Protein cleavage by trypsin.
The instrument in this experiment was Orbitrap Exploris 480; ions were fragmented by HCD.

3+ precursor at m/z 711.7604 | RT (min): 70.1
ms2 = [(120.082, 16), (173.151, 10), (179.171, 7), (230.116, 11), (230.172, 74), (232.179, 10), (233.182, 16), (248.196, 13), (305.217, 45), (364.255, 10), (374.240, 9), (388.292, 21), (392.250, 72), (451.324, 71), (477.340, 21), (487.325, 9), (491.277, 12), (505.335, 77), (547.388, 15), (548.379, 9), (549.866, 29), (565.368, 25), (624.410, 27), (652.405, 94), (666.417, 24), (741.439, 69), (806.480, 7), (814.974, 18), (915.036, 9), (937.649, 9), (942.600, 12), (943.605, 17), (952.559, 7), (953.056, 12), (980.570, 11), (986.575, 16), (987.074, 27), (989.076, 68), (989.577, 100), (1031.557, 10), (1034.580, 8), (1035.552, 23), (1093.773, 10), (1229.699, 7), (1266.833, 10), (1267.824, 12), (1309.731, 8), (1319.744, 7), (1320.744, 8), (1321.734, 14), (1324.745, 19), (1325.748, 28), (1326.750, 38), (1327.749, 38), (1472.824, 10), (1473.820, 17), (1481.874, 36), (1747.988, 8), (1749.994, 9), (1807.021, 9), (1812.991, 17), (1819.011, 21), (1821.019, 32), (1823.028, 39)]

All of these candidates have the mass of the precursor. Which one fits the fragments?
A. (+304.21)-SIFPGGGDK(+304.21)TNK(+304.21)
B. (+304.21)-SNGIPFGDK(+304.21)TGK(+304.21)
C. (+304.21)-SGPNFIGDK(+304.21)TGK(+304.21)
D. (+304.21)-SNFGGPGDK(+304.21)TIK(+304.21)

A - (+304.21)-SIFPGGGDK(+304.21)TNK(+304.21).

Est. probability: 99%
Peak annotations: 120.08 is imm F, 305.22 is intact tag, 364.26 is a1+, 392.25 is b1+, 451.32 is y1+, 477.34 is a2+, 487.33 is b2-H2O+, 505.34 is b2+, 549.87 is y4++, 565.37 is y2+, 624.41 is a3+, 652.41 is b3+, 666.42 is y3+, 741.44 is y9++, 806.48 is b5+, 814.97 is y10++, 1035.55 is b8+, 1481.87 is y9+